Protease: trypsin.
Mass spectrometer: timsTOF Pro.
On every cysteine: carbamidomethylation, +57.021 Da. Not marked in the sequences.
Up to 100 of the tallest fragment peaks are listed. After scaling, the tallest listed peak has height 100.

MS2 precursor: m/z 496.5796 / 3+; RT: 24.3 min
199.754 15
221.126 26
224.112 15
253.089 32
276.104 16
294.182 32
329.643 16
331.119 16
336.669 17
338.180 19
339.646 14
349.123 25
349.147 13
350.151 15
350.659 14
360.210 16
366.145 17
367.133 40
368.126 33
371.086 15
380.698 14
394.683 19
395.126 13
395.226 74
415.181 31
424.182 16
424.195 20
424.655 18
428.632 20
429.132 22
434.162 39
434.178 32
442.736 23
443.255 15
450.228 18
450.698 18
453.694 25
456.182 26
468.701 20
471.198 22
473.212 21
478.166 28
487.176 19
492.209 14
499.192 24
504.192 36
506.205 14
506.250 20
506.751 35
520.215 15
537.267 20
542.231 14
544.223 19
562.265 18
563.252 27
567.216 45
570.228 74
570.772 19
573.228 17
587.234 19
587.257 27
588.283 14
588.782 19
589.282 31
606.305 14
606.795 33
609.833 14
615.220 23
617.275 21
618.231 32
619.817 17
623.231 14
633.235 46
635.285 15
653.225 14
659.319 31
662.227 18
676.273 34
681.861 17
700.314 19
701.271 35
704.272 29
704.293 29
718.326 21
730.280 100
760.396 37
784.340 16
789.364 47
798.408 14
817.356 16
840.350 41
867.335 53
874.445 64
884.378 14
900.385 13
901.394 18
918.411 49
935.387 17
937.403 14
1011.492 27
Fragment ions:
y2: 294.182
y6²⁺: 380.698
y3: 395.226
y8²⁺: 506.250
y9-NH3²⁺: 562.265
y9²⁺: 570.772
b10-H2O²⁺: 588.782
y6: 760.396
y7: 874.445
y8: 1011.492
First choice: LYAEHNDHITFK
Confidence: 0.90
PTMs: none
Explained intensity: 13%
Order taken from the database: L1-A3, D7-I9, F11-K12